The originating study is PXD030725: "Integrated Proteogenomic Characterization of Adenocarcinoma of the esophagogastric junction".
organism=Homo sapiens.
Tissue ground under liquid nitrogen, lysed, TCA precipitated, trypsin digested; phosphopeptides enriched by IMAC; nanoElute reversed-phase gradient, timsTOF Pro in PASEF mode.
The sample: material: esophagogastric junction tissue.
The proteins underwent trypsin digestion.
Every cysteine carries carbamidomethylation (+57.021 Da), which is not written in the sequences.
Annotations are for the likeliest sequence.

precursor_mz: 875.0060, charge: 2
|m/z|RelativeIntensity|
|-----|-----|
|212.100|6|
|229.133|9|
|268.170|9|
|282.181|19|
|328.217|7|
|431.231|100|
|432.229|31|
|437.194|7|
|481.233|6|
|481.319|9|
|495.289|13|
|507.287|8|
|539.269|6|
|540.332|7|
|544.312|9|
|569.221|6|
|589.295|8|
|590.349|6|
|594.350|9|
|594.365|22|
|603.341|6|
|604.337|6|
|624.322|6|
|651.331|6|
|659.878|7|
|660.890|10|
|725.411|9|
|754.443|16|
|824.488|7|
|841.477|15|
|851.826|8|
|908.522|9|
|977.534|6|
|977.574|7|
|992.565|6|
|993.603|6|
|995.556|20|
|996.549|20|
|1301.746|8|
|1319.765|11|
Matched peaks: 212.100 -> internal-NP; 282.181 -> internal-PLA; 431.231 -> y4; 495.289 -> b5; 544.312 -> y5; 594.365 -> b6; 754.443 -> y7; 841.477 -> y8; 908.522 -> b10; 977.534 -> b11-18; 995.556 -> b11; 1301.746 -> b14-17
Peptide matches: {"VINPAVGSGLSPLLPLAM": "90%"}
Modifications: none | Calculated monoisotopic mass: 1747.9906 Da | Share of listed intensity explained: 50% | Cleavages seen: 6 of 17 | Protein match: Coiled-coil domain-containing protein 22 (CCDC22, O60826) | Protein positions: 44-61 | Taxon: Homo sapiens | Observed mass: 1747.997 Da | Residues the ladder does not order: V1-A5, G7-L10, P12-L13, P15-M18